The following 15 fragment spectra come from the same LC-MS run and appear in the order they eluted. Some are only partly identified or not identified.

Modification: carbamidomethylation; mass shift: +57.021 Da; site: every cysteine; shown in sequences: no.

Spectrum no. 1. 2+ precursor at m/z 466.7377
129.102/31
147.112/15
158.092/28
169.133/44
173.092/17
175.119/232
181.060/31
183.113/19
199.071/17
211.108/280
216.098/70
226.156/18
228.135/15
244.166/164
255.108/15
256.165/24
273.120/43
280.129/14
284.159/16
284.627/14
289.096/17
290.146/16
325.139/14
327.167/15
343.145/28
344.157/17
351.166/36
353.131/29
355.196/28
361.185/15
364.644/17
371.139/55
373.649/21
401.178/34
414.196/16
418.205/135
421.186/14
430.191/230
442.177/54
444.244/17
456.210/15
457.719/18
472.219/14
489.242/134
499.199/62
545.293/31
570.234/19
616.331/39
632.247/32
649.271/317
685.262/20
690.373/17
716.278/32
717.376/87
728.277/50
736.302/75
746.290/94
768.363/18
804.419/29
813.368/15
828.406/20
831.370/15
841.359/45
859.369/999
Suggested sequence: SQTATAEPK
Match probability: 90%
From protein: ATP-binding cassette sub-family C member 3 (Abcc3, B2RX12); Species: Mus musculus; Observed mass: 931.461 Da
Annotation:
129.102: y(1)-H2O
147.112: y(1)
199.071: b(2)-NH3
216.098: b(2)
226.156: y(2)-H2O
244.166: y(2)
355.196: y(3)-H2O
444.244: y(4)
545.293: y(5)
616.331: y(6)
717.376: y(7)
828.406: y(8)-NH3

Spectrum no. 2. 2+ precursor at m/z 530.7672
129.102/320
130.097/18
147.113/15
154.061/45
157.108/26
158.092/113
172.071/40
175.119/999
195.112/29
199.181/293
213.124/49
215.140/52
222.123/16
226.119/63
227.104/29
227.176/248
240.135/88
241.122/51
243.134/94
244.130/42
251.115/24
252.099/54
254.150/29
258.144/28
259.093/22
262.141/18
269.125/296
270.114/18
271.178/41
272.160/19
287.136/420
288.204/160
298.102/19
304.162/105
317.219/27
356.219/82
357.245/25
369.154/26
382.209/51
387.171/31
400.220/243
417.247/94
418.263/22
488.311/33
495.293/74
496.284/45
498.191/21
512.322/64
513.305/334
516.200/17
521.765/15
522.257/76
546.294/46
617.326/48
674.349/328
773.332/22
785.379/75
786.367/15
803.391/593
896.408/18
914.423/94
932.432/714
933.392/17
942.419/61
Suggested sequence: KEEGAEELR
Match probability: 99%
From protein: Cis-retinol/3alpha hydroxysterol short-chain dehydrogenase-like protein (Rdh16f2, Q8K3M1); Species: Mus musculus; Observed mass: 1059.520 Da
Annotation:
157.108: y(1)-H2O
158.092: y(1)-NH3
175.119: y(1)
215.140: int. EL-CO
240.135: b(2)-H2O
241.122: b(2)-NH3
243.134: int. EL
258.144: b(2)
259.093: int. EE
271.178: y(2)-NH3
288.204: y(2)
387.171: b(7)^2+
400.220: y(3)-NH3
417.247: y(3)
521.765: prec-H2O^2+
522.257: prec-NH3^2+
546.294: y(4)
617.326: y(5)
674.349: y(6)
773.332: b(7)
785.379: y(7)-H2O
786.367: y(7)-NH3
803.391: y(7)
914.423: y(8)-H2O
932.432: y(8)

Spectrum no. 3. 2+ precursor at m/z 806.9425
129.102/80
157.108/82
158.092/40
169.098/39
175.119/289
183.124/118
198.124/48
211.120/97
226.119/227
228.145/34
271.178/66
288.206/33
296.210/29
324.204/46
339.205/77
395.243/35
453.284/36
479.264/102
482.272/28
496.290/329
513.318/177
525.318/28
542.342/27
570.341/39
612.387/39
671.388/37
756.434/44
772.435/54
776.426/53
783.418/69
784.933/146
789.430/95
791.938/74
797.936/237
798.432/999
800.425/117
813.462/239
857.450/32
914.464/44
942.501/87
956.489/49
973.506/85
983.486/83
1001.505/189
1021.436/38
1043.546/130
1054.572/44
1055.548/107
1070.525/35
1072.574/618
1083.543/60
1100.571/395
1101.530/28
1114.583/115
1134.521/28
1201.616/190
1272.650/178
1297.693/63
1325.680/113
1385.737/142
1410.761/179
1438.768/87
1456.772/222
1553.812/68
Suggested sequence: RAIASATEGGSVPQIR
Match probability: 99%
From protein: Apoptosis-inducing factor 1, mitochondrial (Aifm1, Q9Z0X1); Species: Mus musculus; Observed mass: 1611.870 Da
Annotation:
157.108: y(1)-H2O
158.092: y(1)-NH3
175.119: y(1)
198.124: int. PQ-CO
211.120: b(2)-NH3
226.119: int. PQ
228.145: b(2)
271.178: y(2)-NH3
288.206: y(2)
324.204: b(3)-NH3
339.205: int. PQI
395.243: b(4)-NH3
482.272: b(5)-NH3
496.290: y(4)-NH3
513.318: y(4)
542.342: a(6)
570.341: b(6)
612.387: y(5)
671.388: b(7)
756.434: y(7)
772.435: a(8)
797.936: prec-H2O^2+
798.432: prec-NH3^2+
800.425: b(8)
813.462: y(8)
857.450: b(9)
914.464: b(10)
942.501: y(9)
973.506: a(11)
983.486: b(11)-H2O
1001.505: b(11)
1043.546: y(10)
1072.574: a(12)
1083.543: b(12)-NH3
1100.571: b(12)
1114.583: y(11)
1201.616: y(12)
1272.650: y(13)
1297.693: a(14)
1325.680: b(14)
1385.737: y(14)
1438.768: b(15)
1456.772: y(15)

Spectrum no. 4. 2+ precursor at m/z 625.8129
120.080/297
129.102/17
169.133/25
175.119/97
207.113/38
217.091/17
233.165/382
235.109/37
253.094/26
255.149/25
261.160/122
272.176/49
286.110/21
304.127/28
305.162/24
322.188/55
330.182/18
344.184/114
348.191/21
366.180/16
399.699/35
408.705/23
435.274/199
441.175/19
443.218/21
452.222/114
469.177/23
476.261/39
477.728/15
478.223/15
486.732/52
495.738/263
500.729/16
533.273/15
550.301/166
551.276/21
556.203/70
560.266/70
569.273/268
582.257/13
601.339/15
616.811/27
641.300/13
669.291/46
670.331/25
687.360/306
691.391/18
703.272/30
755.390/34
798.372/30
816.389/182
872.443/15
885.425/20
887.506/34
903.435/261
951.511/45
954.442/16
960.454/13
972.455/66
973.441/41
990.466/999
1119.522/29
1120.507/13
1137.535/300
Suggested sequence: IFSSEHDIFR
Match probability: 99%
From protein: Long-chain specific acyl-CoA dehydrogenase, mitochondrial (Acadl, P51174); Species: Mus musculus; Observed mass: 1249.611 Da
Annotation:
120.080: imm(F)
175.119: y(1)
207.113: int. FS-CO
233.165: a(2)
235.109: int. FS
253.094: int. HD
261.160: b(2)
305.162: y(2)-NH3
322.188: y(2)
330.182: b(3)-H2O
344.184: y(5)^2+
348.191: b(3)
366.180: int. HDI
399.699: y(6)-H2O^2+
408.705: y(6)^2+
435.274: y(3)
441.175: int. SSEH
443.218: y(7)-H2O^2+
452.222: y(7)^2+
486.732: y(8)-H2O^2+
495.738: y(8)^2+
533.273: y(4)-NH3
550.301: y(4)
560.266: y(9)-H2O^2+
569.273: y(9)^2+
616.811: prec-H2O^2+
670.331: y(5)-NH3
687.360: y(5)
885.425: y(7)-H2O
903.435: y(7)
972.455: y(8)-H2O
973.441: y(8)-NH3
990.466: y(8)
1119.522: y(9)-H2O
1120.507: y(9)-NH3
1137.535: y(9)

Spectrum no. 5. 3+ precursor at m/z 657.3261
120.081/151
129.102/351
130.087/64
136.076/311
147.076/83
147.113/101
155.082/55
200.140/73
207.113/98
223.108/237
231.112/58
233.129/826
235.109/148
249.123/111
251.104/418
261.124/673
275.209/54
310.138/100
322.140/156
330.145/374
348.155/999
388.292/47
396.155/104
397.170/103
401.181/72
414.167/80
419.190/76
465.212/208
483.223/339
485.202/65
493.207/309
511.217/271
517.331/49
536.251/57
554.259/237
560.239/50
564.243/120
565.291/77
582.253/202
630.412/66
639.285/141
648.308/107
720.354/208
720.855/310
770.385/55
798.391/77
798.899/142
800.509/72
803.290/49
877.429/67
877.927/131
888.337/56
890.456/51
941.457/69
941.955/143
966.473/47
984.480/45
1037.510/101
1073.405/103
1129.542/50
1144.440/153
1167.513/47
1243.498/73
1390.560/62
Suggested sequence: AKGPILFVAGQDDHCWR
Match probability: 65%
Other possibilities: SKGFGFVSFERHEDAQK isolated at M+1, 10%; other, 25%
The fragments do not clearly separate these candidates.
Observed mass: 1968.956 Da
Annotation (first sequence):
120.081: b(3)-H2O^2+
200.140: b(2)
888.337: y(6)
941.457: y(16)-NH3^2+
941.955: y(16)-NH3^2+ 13C
1073.405: y(8)
1144.440: y(9)

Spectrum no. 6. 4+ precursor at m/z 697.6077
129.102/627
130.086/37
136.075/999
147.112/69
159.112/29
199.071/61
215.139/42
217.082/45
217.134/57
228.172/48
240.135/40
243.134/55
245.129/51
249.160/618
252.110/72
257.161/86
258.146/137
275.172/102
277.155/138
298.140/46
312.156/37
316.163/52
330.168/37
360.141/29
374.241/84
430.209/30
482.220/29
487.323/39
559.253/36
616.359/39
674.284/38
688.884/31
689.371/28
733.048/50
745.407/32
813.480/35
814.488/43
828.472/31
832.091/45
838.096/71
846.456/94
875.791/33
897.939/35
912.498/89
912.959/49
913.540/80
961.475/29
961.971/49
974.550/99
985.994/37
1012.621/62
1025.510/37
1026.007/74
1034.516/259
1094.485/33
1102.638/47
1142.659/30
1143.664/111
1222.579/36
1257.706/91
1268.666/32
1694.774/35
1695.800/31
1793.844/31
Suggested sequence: YLESVKPFANEDEYKKTEEIVQK
Match probability: 99%
From protein: Peroxisomal carnitine O-octanoyltransferase (Crot, Q9DC50); Species: Mus musculus; Observed mass: 2786.402 Da
Annotation:
129.102: y(1)-H2O
130.086: y(1)-NH3
136.075: imm(Y)
147.112: y(1)
199.071: int. ES-H2O
215.139: int. LE-CO
217.082: int. ES
217.134: int. PF-CO
228.172: int. VK
243.134: int. LE
245.129: int. PF
249.160: a(2)
257.161: y(2)-H2O
258.146: y(2)-NH3
275.172: y(2)
277.155: b(2)
312.156: int. LES-H2O
316.163: int. PFA
330.168: int. LES
360.141: int. TEE
374.241: y(3)
430.209: int. PFAN
487.323: y(4)
559.253: int. PFANE
616.359: y(5)
688.884: y(11)-H2O^2+
689.371: y(11)-NH3^2+
745.407: y(6)
846.456: y(7)
974.550: y(8)
985.994: y(16)^2+
1025.510: y(17)-H2O^2+
1026.007: y(17)-NH3^2+
1034.516: y(17)^2+
1102.638: y(9)

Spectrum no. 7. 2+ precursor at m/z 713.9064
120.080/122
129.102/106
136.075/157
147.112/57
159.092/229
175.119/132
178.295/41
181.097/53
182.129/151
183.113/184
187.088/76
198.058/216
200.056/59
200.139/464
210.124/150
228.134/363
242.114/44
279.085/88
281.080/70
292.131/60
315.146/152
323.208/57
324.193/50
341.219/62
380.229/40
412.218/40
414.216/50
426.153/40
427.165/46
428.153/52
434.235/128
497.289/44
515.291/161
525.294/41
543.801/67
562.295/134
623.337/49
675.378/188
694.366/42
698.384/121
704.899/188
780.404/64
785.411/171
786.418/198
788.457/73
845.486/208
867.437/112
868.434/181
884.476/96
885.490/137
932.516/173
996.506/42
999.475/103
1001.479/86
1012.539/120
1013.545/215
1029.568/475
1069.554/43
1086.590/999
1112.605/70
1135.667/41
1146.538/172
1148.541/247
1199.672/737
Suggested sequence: QVIGPSGLLQGTTR
Match probability: 99%
From protein: ATP-binding cassette sub-family C member 6 (Abcc6, Q9R1S7); Species: Mus musculus; Observed mass: 1425.798 Da
Annotation:
175.119: y(1)
200.139: a(2)
210.124: b(2)-H2O
228.134: b(2)
242.114: int. GPS
323.208: b(3)-H2O
324.193: b(3)-NH3
341.219: b(3)
380.229: b(4)-H2O
434.235: y(4)
515.291: y(10)^2+
543.801: y(11)^2+
562.295: y(5)
675.378: y(6)
704.899: prec-H2O^2+
788.457: y(7)
845.486: y(8)
932.516: y(9)
1012.539: y(10)-NH3
1029.568: y(10)
1069.554: y(11)-NH3
1086.590: y(11)
1199.672: y(12)

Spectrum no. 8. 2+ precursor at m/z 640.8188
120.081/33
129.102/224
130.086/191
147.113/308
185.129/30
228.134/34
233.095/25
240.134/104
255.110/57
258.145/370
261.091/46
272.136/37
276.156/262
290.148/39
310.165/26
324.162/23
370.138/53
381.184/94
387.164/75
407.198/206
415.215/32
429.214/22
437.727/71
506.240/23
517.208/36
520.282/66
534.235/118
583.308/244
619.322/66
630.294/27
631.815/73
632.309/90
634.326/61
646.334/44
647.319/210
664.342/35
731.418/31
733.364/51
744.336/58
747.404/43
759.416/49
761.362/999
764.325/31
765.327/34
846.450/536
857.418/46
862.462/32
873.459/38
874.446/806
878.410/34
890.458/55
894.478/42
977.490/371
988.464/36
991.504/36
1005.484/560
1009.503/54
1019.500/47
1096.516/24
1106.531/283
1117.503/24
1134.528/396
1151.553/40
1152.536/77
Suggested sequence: DRDFLNLMEK
Match probability: 99%
Observed mass: 1279.623 Da
Annotation:
120.081: imm(F)
129.102: y(1)-H2O
130.086: y(1)-NH3
147.113: y(1)
228.134: int. LN
233.095: int. ME-CO
255.110: b(2)-NH3
258.145: y(2)-H2O
261.091: int. ME
272.136: b(2)
276.156: y(2)
324.162: b(5)^2+
370.138: b(3)-NH3
381.184: b(6)^2+
387.164: b(3)
407.198: y(3)
429.214: b(7)-NH3^2+
437.727: b(7)^2+
506.240: a(4)
517.208: b(4)-NH3
520.282: y(4)
534.235: b(4)
583.308: y(9)^2+
619.322: a(5)
630.294: b(5)-NH3
631.815: prec-H2O^2+
632.309: prec-NH3^2+
634.326: y(5)
647.319: b(5)
733.364: a(6)
744.336: b(6)-NH3
747.404: y(6)
761.362: b(6)
846.450: a(7)
857.418: b(7)-NH3
874.446: b(7)
894.478: y(7)
977.490: a(8)
988.464: b(8)-NH3
991.504: y(8)-H2O
1005.484: b(8)
1009.503: y(8)
1106.531: a(9)
1117.503: b(9)-NH3
1134.528: b(9)

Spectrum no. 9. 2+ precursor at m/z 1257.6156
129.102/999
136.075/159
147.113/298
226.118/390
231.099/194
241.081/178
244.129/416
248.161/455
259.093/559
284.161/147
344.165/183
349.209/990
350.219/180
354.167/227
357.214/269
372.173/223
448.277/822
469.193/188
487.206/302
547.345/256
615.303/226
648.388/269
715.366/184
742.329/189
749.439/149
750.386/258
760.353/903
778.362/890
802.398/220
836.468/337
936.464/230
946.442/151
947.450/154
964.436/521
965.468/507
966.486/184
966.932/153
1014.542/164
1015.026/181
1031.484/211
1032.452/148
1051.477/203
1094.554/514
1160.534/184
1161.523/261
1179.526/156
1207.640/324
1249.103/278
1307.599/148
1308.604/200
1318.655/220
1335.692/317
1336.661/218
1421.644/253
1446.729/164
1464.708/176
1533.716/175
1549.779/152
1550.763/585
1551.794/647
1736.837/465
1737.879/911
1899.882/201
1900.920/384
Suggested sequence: EELDKYWSQQIEESTTVVTTK
Match probability: 99%
From protein: Keratin, type I cytoskeletal 18 (Krt18, P05784); Species: Mus musculus; Observed mass: 2513.217 Da
Annotation:
129.102: y(1)-H2O
136.075: imm(Y)
147.113: y(1)
231.099: a(2)
241.081: b(2)-H2O
244.129: int. DK
248.161: y(2)
259.093: b(2)
349.209: y(3)
354.167: b(3)-H2O
357.214: int. LDK
372.173: b(3)
448.277: y(4)
469.193: b(4)-H2O
487.206: b(4)
547.345: y(5)
615.303: b(5)
648.388: y(6)
749.439: y(7)
760.353: b(6)-H2O
778.362: b(6)
836.468: y(8)
946.442: b(7)-H2O
947.450: b(7)-H2O 13C
964.436: b(7)
1051.477: b(8)
1094.554: y(10)
1161.523: b(9)-H2O
1179.526: b(9)
1207.640: y(11)
1249.103: prec-NH3^2+
1307.599: b(10)
1308.604: b(10) 13C
1318.655: y(12)-NH3
1335.692: y(12)
1446.729: y(13)-NH3
1550.763: y(14)
1736.837: y(15)

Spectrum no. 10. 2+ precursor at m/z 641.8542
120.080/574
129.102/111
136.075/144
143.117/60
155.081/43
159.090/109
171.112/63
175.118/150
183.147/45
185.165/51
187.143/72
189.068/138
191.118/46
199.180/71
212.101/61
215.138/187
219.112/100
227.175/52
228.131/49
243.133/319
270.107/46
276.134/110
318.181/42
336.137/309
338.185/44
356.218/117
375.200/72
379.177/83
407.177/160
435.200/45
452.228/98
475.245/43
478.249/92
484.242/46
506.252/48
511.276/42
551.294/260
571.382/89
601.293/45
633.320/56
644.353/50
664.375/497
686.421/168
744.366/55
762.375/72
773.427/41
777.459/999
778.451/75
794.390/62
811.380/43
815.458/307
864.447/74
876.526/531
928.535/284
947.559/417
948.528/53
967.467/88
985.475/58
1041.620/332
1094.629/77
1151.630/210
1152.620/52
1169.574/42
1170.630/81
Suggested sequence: MGFAVLLVNYR
Match probability: 99%
From protein: Acylamino-acid-releasing enzyme (Apeh, Q8R146); Species: Mus musculus; Observed mass: 1281.694 Da
Annotation:
120.080: imm(F)
136.075: imm(Y)
143.117: int. AV-CO
171.112: int. AV
175.118: y(1)
189.068: b(2)
191.118: int. FA-CO
199.180: int. LL-CO
219.112: int. FA
227.175: int. LL
276.134: int. GFA
318.181: int. FAV
336.137: b(3)
338.185: y(2)
375.200: int. GFAV
379.177: a(4)
407.177: b(4)
435.200: y(3)-NH3
452.228: y(3)
478.249: a(5)
506.252: b(5)
551.294: y(4)
664.375: y(5)
777.459: y(6)
876.526: y(7)
947.559: y(8)
1094.629: y(9)

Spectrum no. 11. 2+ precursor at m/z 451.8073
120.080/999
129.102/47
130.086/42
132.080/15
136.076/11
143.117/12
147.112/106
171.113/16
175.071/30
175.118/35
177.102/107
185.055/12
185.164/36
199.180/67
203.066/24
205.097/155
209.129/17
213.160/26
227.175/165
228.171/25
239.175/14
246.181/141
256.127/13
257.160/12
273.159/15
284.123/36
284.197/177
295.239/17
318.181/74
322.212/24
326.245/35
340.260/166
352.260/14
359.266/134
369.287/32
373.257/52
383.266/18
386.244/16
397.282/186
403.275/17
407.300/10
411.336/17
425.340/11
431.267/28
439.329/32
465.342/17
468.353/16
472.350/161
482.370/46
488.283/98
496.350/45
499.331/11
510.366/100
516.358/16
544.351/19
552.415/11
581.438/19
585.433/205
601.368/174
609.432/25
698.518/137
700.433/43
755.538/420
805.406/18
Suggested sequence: FGLLLLVK
Match probability: 99%
From protein: Cytochrome P450 2C44 (Cyp2c23, E9Q5K4); Species: Mus musculus; Observed mass: 901.600 Da
Annotation:
120.080: imm(F)
129.102: y(1)-H2O
130.086: y(1)-NH3
143.117: int. GL-CO
147.112: y(1)
171.113: int. GL
177.102: a(2)
185.164: int. LV-CO
199.180: int. LL-CO
205.097: b(2)
213.160: int. LV
227.175: int. LL
228.171: y(2)-H2O
246.181: y(2)
284.197: int. GLL
318.181: b(3)
326.245: int. LLV
340.260: int. LLL
359.266: y(3)
397.282: int. GLLL
431.267: b(4)
439.329: int. LLLV
472.350: y(4)
516.358: a(5)
544.351: b(5)
585.433: y(5)
698.518: y(6)
755.538: y(7)

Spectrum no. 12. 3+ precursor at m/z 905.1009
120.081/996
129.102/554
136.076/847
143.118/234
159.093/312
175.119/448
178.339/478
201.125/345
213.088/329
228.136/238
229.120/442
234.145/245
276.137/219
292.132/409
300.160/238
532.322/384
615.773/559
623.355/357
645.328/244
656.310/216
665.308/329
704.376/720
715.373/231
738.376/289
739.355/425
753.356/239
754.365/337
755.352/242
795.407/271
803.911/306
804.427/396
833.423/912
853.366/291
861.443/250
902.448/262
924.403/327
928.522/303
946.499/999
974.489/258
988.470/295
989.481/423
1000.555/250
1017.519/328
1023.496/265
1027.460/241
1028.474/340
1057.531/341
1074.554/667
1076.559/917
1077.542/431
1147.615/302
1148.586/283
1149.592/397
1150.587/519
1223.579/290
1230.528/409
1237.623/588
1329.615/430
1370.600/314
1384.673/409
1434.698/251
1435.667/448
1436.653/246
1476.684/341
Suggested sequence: KDYHIEEGEEVFYQLEGDMILR
Match probability: 90%
From protein: 3-hydroxyanthranilate 3,4-dioxygenase (Haao, Q78JT3); Species: Mus musculus; Observed mass: 2712.281 Da
Annotation:
120.081: imm(F)
136.076: imm(Y)
175.119: y(1)
532.322: y(4)
615.773: b(10)^2+
665.308: b(11)^2+
704.376: y(6)
833.423: y(7)
946.499: y(8)
1057.531: y(9)-NH3
1074.554: y(9)
1230.528: b(10)
1237.623: y(10)
1329.615: b(11)
1384.673: y(11)
1476.684: b(12)

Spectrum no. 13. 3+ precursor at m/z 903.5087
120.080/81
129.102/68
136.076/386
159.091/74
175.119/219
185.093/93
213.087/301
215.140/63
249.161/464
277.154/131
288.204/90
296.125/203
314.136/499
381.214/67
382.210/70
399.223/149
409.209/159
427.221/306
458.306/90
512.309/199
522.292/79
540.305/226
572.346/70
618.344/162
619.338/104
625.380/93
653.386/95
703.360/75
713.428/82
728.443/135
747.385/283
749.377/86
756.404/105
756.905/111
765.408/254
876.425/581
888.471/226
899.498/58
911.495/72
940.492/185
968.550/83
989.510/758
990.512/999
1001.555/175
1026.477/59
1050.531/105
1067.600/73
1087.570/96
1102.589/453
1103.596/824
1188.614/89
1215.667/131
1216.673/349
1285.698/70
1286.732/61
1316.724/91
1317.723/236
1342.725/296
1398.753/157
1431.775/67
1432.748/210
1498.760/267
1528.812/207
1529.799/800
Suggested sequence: ETLSAKPGAIVLSVGGGGLLCGVVQGLR
Match probability: 90%
From protein: L-serine dehydratase/L-threonine deaminase (Sds, Q8VBT2); Species: Mus musculus; Observed mass: 2707.504 Da
Annotation:
175.119: y(1)
213.087: b(2)-H2O
288.204: y(2)
572.346: y(5)
728.443: y(7)
756.404: y(16)-NH3^2+
756.905: y(16)-NH3^2+ 13C
888.471: y(8)
968.550: b(10)
1001.555: y(9)
1067.600: b(11)
1285.698: y(13)
1342.725: y(14)
1528.812: y(16)
Probable co-eluting peptide: YLPDTLLLEECGLLR (2+), giving b(2) 277.154, y(4) 458.306, y(6) 747.385, y(7) 876.425, y(8) 989.510, y(9) 1102.589, y(10) 1215.667, y(11) 1316.724

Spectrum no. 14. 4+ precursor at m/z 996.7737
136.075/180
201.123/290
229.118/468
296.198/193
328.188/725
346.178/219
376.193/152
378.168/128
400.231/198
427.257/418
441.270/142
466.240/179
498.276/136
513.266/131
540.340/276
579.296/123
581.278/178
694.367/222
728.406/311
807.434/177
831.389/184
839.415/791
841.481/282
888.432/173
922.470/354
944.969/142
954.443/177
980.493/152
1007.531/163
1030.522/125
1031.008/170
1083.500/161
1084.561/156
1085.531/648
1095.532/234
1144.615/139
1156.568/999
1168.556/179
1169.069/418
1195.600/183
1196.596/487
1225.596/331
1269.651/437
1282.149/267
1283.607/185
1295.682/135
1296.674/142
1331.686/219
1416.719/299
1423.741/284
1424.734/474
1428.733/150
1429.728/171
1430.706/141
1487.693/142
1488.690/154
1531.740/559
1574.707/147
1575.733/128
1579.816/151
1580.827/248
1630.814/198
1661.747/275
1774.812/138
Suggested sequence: RHDGLPGLAVQWGAIGDVGIVLEAMGTNDTVIGGTLPQR
Match probability: 60%
Other possibilities: other, 40%
Observed mass: 3983.066 Da
Annotation:
400.231: y(3)
579.296: b(5)
694.367: b(13)^2+
728.406: y(7)
841.481: y(8)
1144.615: b(11)
1195.600: b(36)^3+
1269.651: b(25)-H2O^2+
1428.733: y(14)
1429.728: y(14) 13C
1630.814: y(16)
Probable co-eluting peptide: DLVVLLFETALLSSGFSLEDPQTHSNR (3+), giving b(2) 229.118, b(3) 328.188, y(3) 376.193, b(5) 540.340, y(14) 1574.707, y(15) 1661.747

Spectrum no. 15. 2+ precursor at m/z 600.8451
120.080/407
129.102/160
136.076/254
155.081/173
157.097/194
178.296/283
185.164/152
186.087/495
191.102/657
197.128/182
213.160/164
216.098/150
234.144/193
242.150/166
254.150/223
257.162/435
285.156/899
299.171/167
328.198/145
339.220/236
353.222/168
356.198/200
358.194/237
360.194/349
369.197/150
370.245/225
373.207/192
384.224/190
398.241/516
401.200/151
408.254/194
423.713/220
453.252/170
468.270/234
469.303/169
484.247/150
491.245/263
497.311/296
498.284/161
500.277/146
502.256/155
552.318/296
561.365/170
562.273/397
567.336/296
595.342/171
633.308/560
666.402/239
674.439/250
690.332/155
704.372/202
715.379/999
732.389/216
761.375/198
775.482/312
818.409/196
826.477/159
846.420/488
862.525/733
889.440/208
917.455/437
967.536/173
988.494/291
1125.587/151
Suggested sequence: GGAVIVLEGTLTA
Match probability: 90%
Observed mass: 1199.676 Da
Annotation:
186.087: b(3)
191.102: y(2)
257.162: a(4)
285.156: b(4)
370.245: a(5)
398.241: b(5)
497.311: b(6)
704.372: y(7)

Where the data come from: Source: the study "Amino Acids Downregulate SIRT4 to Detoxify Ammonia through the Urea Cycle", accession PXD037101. The sample analysed here came from Mus musculus. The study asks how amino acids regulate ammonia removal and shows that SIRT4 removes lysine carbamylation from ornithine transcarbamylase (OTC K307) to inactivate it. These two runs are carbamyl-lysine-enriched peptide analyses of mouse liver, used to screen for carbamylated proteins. FASP digestion with trypsin, immunoaffinity enrichment of carbamyl-lysine peptides with a pan-anti-carbamyl lysine antibody, desalting; nanoLC C18 reversed-phase on an Orbitrap Fusion Lumos, data-dependent acquisition with HCD fragmentation. Sample details: material: liver; extract: carbamyl-lysine peptide immunoenrichment. The digesting enzyme was trypsin. Acquisition: HCD on Orbitrap Fusion Lumos.